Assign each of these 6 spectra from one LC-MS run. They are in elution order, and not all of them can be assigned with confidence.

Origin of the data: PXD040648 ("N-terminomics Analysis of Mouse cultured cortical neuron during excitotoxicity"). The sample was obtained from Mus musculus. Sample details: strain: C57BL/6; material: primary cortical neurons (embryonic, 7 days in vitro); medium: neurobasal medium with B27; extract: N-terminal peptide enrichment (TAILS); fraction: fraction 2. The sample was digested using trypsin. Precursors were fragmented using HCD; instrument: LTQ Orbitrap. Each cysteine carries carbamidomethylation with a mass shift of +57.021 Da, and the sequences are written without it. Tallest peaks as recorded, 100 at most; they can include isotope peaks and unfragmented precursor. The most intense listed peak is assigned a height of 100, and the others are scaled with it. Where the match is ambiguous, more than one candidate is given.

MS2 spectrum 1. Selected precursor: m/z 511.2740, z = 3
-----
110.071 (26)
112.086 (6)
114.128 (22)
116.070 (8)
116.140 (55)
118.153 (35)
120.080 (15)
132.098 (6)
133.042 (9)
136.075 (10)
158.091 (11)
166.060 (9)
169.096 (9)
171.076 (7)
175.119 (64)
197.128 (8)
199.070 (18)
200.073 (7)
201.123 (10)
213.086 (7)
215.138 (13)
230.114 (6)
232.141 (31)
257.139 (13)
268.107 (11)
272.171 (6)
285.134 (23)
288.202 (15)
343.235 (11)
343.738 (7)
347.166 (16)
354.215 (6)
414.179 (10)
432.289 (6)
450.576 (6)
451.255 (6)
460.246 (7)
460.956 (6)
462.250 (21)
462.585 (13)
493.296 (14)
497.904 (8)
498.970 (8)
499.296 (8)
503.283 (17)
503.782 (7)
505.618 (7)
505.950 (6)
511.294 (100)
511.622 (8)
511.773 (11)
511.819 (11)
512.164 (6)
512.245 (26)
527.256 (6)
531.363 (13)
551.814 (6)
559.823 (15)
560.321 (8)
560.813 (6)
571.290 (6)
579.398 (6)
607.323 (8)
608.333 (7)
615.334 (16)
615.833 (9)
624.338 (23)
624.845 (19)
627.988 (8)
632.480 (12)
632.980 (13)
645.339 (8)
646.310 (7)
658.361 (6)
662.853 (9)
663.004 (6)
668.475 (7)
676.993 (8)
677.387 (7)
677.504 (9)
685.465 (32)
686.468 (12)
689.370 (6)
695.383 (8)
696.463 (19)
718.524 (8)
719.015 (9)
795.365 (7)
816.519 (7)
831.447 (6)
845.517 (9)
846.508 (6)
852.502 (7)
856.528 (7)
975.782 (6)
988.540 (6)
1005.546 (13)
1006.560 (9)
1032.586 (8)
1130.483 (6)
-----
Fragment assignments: 175.119 is y1 | 110.071 is imm H | 285.134 is b2 | 624.338 is y10^2+ | 462.250 is y11^3+ | 624.845 is y10^2+ iso1 | 503.283 is y8^2+ | 615.334 is y10-18^2+ | 559.823 is y9^2+ | 120.080 is imm F | 462.585 is y11^3+ iso1 | 1005.546 is y8 | 257.139 is a2 | 531.363 is y4 | 158.091 is y1-17 | 414.179 is b3 | 845.517 is y7 | 133.042 is imm C(cam) | 615.833 is y10-18^2+ iso1 | 560.321 is y9^2+ iso1 | 503.782 is y8^2+ iso1 | 988.540 is y8-17 | 432.289 is y3 | 112.086 is imm R-17 | 527.256 is b4
Sequences that fit: {"FHEICSNLVK[Dimethyl]TR": 0.85}
Formula: C67H110N20O19S; Explained intensity: 30%; Cleavages seen: 8 of 11; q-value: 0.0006; Taxon: Mus musculus; Measured neutral mass: 1530.800 Da; Residues whose order the peaks leave open: S6-L8, K10-T11

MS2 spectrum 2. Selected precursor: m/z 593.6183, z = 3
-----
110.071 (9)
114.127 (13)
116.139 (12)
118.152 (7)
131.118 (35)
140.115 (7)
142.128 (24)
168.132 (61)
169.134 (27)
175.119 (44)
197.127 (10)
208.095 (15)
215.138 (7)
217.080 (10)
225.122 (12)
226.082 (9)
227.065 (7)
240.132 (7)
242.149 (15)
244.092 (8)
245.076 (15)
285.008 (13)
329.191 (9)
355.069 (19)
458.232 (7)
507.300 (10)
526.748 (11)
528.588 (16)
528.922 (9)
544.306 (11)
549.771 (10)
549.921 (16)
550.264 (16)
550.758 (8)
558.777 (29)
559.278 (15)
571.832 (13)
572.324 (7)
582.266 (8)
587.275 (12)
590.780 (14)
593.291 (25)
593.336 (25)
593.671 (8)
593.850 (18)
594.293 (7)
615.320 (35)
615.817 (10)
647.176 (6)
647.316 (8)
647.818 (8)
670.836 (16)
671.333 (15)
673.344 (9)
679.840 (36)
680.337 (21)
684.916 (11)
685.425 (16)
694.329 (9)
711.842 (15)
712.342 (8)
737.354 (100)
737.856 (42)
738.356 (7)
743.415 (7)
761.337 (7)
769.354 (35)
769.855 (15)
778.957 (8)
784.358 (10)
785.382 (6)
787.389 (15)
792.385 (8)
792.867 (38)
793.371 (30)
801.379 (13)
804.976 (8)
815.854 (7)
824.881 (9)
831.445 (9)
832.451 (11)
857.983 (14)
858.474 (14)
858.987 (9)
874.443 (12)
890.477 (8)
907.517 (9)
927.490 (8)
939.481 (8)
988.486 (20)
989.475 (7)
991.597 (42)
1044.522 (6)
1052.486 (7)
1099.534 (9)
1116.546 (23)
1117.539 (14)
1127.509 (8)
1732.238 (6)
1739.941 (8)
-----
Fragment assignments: 737.354 is y12-64^2+ | 175.119 is y1 | 737.856 is y12-64^2+ iso1 | 679.840 is y11-64^2+ | 615.320 is y10-64^2+ | 769.354 is y12^2+ | 558.777 is y9-64^2+ | 1116.546 is y9-64 | 680.337 is y11-64^2+ iso1 | 988.486 is y8-64 | 769.855 is y12^2+ iso1 | 559.278 is y9-64^2+ iso1 | 711.842 is y11^2+ | 242.149 is b2 | 590.780 is y9^2+ | 225.122 is b2-17 | 874.443 is y7-64 | 526.748 is y8^2+ | 615.817 is y10-64^2+ iso1 | 824.881 is y13-17^2+ | 647.818 is y10^2+ iso1 | 582.266 is b5-17 | 647.316 is y10^2+ | 712.342 is y11^2+ iso1 | 1052.486 is y8 | 738.356 is y12-64^2+ iso2
Sequences that fit: {"LQDEIQNM[Oxidation]K[Methyl]E[Methyl]EMAR": 0.30, "LQDEIQNM[Oxidation]K[Methyl]EE[Methyl]MAR": 0.30, "LQDEIQNM[Oxidation]KE[Methyl]E[Methyl]MAR": 0.15, "LQDEIQNMKE[Methyl]E[Methyl]M[Oxidation]AR": 0.10}
Localization is not certain.
Taxon: Mus musculus; Measured neutral mass: 1777.833 Da

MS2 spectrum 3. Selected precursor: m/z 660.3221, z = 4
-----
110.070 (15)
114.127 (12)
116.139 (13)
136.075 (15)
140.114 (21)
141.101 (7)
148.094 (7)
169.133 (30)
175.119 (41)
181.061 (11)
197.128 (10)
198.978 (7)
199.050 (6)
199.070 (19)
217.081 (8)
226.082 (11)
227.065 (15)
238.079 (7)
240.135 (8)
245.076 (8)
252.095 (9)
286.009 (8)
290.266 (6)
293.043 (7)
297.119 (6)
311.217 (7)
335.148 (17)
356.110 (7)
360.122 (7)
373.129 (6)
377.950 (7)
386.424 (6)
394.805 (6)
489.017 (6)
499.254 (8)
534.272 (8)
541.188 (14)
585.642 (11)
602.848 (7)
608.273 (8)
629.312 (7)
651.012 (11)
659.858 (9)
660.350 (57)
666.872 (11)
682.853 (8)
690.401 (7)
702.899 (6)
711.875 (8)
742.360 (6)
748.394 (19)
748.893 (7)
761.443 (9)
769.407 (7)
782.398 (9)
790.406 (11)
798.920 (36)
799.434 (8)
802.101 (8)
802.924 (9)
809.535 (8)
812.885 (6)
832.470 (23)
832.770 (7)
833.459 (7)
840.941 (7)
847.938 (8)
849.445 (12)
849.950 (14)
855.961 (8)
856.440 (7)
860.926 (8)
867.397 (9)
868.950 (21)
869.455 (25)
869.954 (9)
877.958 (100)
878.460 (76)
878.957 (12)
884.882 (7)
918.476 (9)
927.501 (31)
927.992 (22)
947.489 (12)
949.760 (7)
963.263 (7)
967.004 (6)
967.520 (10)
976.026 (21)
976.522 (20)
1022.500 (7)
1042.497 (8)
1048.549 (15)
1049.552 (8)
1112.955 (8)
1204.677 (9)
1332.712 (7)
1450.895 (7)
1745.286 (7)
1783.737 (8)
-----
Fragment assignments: 877.958 is y15^2+ | 878.460 is y15^2+ iso1 | 175.119 is y1 | 798.920 is y13^2+ | 927.501 is y16^2+ | 169.133 is int PV-28 | 869.455 is y15-17^2+ | 832.470 is y7 | 976.026 is y17^2+ | 868.950 is y15-18^2+ | 976.522 is y17^2+ iso1 | 748.394 is y12^2+ | 136.075 is imm Y | 227.065 is b2-18 | 1048.549 is y9 | 849.950 is y14^2+ iso1 | 541.188 is b5-18 | 849.445 is y14^2+ | 878.957 is y15^2+ iso2 | 947.489 is y8 | 651.012 is y17^3+ | 790.406 is y13-17^2+ | 666.872 is y11^2+ | 585.642 is y15^3+ | 197.128 is int PV | 967.520 is y17-17^2+ | 918.476 is y16-18^2+ | 761.443 is y6 | 1204.677 is y10 | 869.954 is y15-17^2+ iso1 | 217.081 is a2 | 1049.552 is y9 iso1 | 245.076 is b2 | 356.110 is b3-18 | 602.848 is y10^2+ | 690.401 is y5 | 840.941 is y14-17^2+ | 1332.712 is y11 | 748.893 is y12^2+ iso1 | 967.004 is y17-18^2+
Sequences that fit: {"EDENAEPVGTTYQK[Dimethyl]TDAAVEMK[Dimethyl]R": 0.90}
Formula: C111H180N30O42S; Explained intensity: 56%; Cleavages seen: 15 of 22; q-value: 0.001; Taxon: Mus musculus; Measured neutral mass: 2637.259 Da; Residues whose order the peaks leave open: E1-D2, E3-E6, V19-K22

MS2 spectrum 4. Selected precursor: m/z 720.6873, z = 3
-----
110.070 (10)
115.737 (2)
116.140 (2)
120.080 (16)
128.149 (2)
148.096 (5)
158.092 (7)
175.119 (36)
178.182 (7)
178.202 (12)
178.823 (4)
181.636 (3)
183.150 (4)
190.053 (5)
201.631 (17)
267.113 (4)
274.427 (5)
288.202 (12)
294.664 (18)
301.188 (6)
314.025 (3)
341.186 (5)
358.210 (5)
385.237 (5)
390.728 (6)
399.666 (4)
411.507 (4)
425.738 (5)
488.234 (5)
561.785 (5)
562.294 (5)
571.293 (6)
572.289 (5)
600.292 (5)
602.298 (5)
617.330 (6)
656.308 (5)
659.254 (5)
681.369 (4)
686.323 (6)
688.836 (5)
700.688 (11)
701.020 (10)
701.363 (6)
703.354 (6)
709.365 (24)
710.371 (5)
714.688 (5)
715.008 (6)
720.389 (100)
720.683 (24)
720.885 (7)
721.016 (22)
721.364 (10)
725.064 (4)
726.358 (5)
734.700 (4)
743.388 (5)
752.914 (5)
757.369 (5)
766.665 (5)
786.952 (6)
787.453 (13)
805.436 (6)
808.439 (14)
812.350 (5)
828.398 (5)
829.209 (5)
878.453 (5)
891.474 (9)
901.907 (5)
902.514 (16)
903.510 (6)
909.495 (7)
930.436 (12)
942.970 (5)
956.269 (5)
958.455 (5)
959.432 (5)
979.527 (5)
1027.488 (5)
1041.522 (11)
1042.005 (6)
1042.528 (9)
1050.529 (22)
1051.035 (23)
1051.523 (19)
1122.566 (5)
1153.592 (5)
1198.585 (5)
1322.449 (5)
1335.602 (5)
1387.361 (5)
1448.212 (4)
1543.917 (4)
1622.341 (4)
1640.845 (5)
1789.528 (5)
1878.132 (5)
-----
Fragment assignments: 175.119 is y1 | 720.683 is parent^3+ | 709.365 is b7 | 721.016 is parent^3+ iso1 | 294.664 is y5^2+ | 201.631 is y3^2+ | 120.080 is imm F | 808.439 is b8 | 930.436 is y17^2+ | 891.474 is b9-18 | 909.495 is b9 | 158.092 is y1-17 | 715.008 is parent-17^3+ | 686.323 is y6-17 | 301.188 is b3 | 571.293 is y5-17 | 703.354 is y6 | 828.398 is y15^2+ | 726.358 is y13^2+ | 562.294 is b6 | 714.688 is parent-18^3+ | 358.210 is b4 | 1335.602 is y12-17 | 710.371 is b7 iso1 | 341.186 is b4-17 | 757.369 is y7-17 | 385.237 is y3-17 | 488.234 is y9^2+ | 681.369 is a7
Sequences that fit: {"GSK[Dimethyl]GFGFVTFENSADADRAR": 0.85}
Formula: C94H142N28O31; Explained intensity: 35%; Cleavages seen: 12 of 19; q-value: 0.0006; Measured neutral mass: 2159.040 Da; Residues whose order the peaks leave open: G1-K3, F10-E11, N12-A14, A16-D17, R18-A19

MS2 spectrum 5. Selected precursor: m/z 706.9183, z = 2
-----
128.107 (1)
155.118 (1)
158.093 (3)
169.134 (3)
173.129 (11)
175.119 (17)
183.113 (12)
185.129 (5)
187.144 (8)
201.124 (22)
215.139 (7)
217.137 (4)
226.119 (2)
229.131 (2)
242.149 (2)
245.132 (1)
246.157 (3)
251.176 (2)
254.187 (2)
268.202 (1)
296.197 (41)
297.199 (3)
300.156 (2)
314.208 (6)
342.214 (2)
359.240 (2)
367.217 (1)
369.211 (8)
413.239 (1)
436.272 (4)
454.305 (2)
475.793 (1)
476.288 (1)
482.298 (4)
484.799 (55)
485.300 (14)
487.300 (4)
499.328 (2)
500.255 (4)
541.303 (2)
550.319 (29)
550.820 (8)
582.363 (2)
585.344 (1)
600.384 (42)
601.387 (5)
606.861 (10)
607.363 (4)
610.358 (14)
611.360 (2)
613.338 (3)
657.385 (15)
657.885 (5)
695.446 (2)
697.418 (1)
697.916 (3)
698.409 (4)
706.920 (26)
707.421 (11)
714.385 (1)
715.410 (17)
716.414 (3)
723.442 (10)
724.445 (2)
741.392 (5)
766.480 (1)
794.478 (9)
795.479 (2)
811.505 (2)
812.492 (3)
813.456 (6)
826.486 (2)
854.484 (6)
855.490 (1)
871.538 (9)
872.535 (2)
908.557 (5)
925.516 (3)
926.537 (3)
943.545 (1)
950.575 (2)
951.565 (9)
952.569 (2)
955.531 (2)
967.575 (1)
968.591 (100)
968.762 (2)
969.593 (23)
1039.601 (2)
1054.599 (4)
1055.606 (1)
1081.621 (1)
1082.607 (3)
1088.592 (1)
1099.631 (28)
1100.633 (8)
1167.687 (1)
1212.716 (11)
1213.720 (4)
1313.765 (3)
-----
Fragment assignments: 968.591 is y8 | 484.799 is y8^2+ | 600.384 is y5 | 296.197 is b3-18 | 550.319 is y9^2+ | 1099.631 is y9 | 706.920 is parent^2+ | 969.593 is y8 iso1 | 201.124 is b2 | 175.119 is y1 | 715.410 is y6 | 657.385 is y11^2+ | 610.358 is int PK[Dimethyl]DIQ | 485.300 is y8^2+ iso1 | 183.113 is b2-18 | 1212.716 is y10 | 173.129 is a2 | 707.421 is parent^2+ iso1 | 606.861 is y10^2+ | 723.442 is int PK[Dimethyl]DIQL | 871.538 is y7 | 951.565 is y8-17 | 187.144 is int TI-28 | 369.211 is int PK[Dimethyl]D | 1100.633 is y9 iso1 | 550.820 is y9^2+ iso1 | 215.139 is int TI | 813.456 is b7 | 314.208 is b3 | 601.387 is y5 iso1 | 657.885 is y11^2+ iso1 | 185.129 is int LA | 482.298 is int PK[Dimethyl]DI | 698.409 is parent-17^2+ | 1054.599 is b9 | 607.363 is y10^2+ iso1 | 500.255 is int MPK[Dimethyl]D | 436.272 is y7^2+ | 487.300 is y4 | 217.137 is int IM-28 | 1213.720 is y10 iso1 | 926.537 is b8 | 1313.765 is y11 | 158.093 is y1-17 | 1082.607 is y9-17 | 697.916 is parent-18^2+ | 297.199 is b3-18 iso1 | 716.414 is y6 iso1 | 246.157 is y2 | 229.131 is y2-17 | 359.240 is y3 | 342.214 is y3-17 | 950.575 is y8-18 | 872.535 is y7 iso1 | 254.187 is int PK[Dimethyl] | 611.360 is int PK[Dimethyl]DIQ iso1 | 724.445 is int PK[Dimethyl]DIQL iso1 | 952.569 is y8-17 iso1 | 242.149 is int IQ | 1055.606 is b9 iso1 | 1167.687 is b10 | 1081.621 is y9-18 | 475.793 is y8-18^2+ | 476.288 is y8-17^2+ | 245.132 is int IM
Sequences that fit: {"VTIMPK[Dimethyl]DIQLAR": 0.90}
Formula: C63H113N17O17S; Explained intensity: 89%; Cleavages seen: 11 of 11; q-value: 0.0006; Measured neutral mass: 1411.822 Da; Residues whose order the peaks leave open: none

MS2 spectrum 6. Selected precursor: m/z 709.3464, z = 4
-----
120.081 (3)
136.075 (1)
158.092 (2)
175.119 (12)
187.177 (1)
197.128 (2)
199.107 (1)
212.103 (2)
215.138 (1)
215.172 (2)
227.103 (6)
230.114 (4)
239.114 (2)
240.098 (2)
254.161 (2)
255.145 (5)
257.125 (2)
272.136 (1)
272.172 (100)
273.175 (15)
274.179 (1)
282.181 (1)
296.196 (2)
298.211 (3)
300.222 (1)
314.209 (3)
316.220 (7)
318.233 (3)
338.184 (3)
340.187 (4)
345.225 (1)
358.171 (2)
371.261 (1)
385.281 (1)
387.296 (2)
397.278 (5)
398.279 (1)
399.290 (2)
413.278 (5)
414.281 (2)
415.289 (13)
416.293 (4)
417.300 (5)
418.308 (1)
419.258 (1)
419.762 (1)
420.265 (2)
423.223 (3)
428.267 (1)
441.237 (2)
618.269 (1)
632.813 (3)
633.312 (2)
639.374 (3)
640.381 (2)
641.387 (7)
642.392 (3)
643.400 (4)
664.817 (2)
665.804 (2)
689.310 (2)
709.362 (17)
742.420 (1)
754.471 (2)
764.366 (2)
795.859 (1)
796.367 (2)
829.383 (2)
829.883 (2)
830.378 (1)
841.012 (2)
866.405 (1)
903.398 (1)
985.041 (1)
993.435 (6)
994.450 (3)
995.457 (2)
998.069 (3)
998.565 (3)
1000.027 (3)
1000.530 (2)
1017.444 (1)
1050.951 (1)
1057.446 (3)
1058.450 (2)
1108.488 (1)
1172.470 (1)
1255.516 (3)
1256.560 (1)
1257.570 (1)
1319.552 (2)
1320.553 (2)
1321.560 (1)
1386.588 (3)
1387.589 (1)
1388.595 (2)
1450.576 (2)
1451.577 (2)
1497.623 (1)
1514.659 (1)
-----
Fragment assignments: 272.172 is y2 | 273.175 is y2 iso1 | 175.119 is y1 | 227.103 is int PE | 255.145 is y2-17 | 417.300 is b4 | 230.114 is int TQ | 643.400 is b6 | 340.187 is int PEL | 120.081 is imm F | 632.813 is y11-64^2+ | 318.233 is b3 | 314.209 is int LTV | 399.290 is b4-18 | 633.312 is y11-64^2+ iso1 | 441.237 is int PELT | 212.103 is int TQ-18 | 254.161 is y2-18 | 296.196 is int LTV-18 | 197.128 is int VP | 358.171 is int TQQ | 664.817 is y11^2+ | 158.092 is y1-17 | 796.367 is y13^2+ iso1 | 689.310 is y6 | 257.125 is int QQ | 618.269 is y5 | 418.308 is b4 iso1 | 274.179 is y2 iso2 | 300.222 is b3-18 | 795.859 is y13^2+ | 215.138 is int LT | 199.107 is int PE-28
Sequences that fit: {"[Dimethyl:2H(4)]-ALTVPELTQQMFDSK[Dimethyl:2H(4)]NM[Oxidation]MAACDPR": 0.30, "[Dimethyl:2H(4)]-ALTVPELTQQMFDSK[Dimethyl:2H(4)]NMM[Oxidation]AACDPR": 0.10}
Localization is not certain.
Measured neutral mass: 2833.356 Da